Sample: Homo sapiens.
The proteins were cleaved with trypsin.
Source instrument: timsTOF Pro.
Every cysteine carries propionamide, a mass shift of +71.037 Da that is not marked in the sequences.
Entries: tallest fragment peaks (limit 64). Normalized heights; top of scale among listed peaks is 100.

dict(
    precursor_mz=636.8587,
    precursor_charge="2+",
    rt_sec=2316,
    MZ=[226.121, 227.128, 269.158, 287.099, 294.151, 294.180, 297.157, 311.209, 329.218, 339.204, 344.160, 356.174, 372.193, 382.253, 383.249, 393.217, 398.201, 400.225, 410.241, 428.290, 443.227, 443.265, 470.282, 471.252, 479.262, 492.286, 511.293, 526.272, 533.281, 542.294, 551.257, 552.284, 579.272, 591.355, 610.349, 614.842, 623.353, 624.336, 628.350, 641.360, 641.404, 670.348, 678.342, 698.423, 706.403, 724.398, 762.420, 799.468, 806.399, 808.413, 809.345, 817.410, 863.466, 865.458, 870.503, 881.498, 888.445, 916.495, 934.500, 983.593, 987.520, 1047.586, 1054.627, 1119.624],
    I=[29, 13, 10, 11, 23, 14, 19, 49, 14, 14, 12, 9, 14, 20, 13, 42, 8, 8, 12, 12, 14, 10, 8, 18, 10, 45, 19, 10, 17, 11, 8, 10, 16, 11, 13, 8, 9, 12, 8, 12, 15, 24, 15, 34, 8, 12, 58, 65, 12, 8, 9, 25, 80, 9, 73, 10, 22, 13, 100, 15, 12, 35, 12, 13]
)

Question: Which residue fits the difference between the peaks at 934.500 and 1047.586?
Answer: Here the gap is 113.086, a match for leucine or isoleucine (L/I) with its residue mass of 113.084.

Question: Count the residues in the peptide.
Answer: 13 residues in total.

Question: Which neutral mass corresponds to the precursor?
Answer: 1271.703 Da, where the mass equals 2 times (m/z − 1.00728).

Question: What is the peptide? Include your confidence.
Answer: GPALATGNVVVM(+15.99)K (confidence 0.99)

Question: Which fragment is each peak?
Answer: 934.500 is y9 | 863.466 is y8 | 870.503 is y9-CH4SO | 799.468 is y8-CH4SO | 762.420 is y7 | 311.209 is a4 | 492.286 is y4 | 393.217 is y3 | 1047.586 is y10 | 698.423 is y7-CH4SO | 226.121 is b3 | 294.151 is y2 | 511.293 is b6 | 983.593 is y10-CH4SO | 641.404 is y6-CH4SO | 329.218 is y3-CH4SO | 339.204 is b4 | 916.495 is y9-H2O | 410.241 is b5 | 1054.627 is y11-CH4SO | 428.290 is y4-CH4SO | 591.355 is y5

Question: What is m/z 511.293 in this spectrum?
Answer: m/z: 511.293 | Ion: b6 | Description: the first 6 residues (GPALAT), charge 1+

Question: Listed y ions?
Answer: y2, y3, y4, y5, y7, y8, y9 and y10.

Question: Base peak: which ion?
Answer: The ion y9 accounts for m/z 934.500: the last 9 residues (ATGNVVVMK), charge 1+.